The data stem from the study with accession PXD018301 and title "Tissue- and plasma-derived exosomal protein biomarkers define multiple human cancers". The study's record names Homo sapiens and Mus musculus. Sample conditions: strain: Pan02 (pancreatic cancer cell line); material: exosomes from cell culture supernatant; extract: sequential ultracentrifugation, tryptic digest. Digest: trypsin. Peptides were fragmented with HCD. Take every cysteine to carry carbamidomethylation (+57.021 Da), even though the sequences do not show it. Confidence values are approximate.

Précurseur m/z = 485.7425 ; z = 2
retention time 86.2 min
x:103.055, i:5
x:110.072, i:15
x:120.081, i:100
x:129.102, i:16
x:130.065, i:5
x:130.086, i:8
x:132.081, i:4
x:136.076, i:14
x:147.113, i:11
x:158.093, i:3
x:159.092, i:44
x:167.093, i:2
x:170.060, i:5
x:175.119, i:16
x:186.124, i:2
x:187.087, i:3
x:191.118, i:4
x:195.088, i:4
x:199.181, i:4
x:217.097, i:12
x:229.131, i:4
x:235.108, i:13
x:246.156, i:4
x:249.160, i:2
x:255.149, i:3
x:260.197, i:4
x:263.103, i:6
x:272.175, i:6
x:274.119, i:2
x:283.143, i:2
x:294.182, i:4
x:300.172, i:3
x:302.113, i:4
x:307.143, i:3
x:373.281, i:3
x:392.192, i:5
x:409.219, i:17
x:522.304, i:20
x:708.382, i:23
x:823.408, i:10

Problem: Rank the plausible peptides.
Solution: FDWLYAR (0.99)

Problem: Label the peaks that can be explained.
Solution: 120.081 is imm. F, 136.076 is imm. Y, 158.093 is y1-17, 159.092 is imm. W, 175.119 is y1, 229.131 is y2-17, 235.108 is a2, 246.156 is y2, 263.103 is b2, 272.175 is int(WL-28), 274.119 is int(DW-28), 300.172 is int(WL), 302.113 is int(DW), 392.192 is y3-17, 409.219 is y3, 522.304 is y4, 708.382 is y5, 823.408 is y6

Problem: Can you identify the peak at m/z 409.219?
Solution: The ion y3 accounts for m/z 409.219: the last 3 residues (YAR), charge 1+.

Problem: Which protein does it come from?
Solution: Sorting nexin-18 (SNX18, Q96RF0, Homo sapiens), residues 316 to 322 (shared; other genes: 1).

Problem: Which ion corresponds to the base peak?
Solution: m/z 120.081 is identified as imm. F, representing the immonium ion of phenylalanine.

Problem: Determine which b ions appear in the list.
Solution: b2.